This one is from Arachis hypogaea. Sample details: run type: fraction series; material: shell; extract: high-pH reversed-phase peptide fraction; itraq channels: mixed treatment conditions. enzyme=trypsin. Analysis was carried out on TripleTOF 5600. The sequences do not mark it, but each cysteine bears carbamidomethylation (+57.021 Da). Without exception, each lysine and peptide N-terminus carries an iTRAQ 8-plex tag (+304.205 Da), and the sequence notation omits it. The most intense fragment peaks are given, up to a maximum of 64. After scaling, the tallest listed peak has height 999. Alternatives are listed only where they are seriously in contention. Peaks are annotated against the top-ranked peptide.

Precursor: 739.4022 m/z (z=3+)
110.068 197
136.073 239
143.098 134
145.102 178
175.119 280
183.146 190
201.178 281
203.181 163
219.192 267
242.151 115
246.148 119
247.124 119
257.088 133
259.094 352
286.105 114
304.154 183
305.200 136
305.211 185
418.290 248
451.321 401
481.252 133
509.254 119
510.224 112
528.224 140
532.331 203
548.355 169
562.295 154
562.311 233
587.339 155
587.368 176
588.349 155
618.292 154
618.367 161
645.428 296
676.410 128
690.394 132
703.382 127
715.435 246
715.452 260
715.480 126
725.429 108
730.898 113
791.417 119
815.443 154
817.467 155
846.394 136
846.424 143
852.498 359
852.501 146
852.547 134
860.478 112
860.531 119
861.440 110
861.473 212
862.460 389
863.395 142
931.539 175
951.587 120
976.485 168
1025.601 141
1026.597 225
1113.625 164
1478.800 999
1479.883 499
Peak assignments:
175.119,y1
305.211,tag ion
532.331,b2
618.292,y5
645.428,b3
846.394,y7
Potential peptides:
1) NLLLQLNQELDQDEAR: 55%
2) another sequence or form: 45%